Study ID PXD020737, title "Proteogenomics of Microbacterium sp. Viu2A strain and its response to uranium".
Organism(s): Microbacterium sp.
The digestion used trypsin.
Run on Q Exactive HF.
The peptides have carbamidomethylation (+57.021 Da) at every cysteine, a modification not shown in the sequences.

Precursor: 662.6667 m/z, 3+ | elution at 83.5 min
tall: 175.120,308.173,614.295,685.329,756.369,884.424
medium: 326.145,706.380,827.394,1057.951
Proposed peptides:
  GLHLGIDPNNAGAAAFYER, probability 90%
Formula: C88H132N26O27
Calculated monoisotopic mass: 1984.9755 Da
Mass error: +1.4 ppm
Backbone bonds with an ion: 8 of 18
Precursor neutral mass: 1984.978 Da
Stretches of unproven order: G1-H3, L4-D7, P8-A11, F16-E18
Fragment annotation:
175.120 y1
308.173 b3
326.145 internal PNN
614.295 y4
685.329 y5
706.380 b7
756.369 y6
827.394 y7
884.424 y8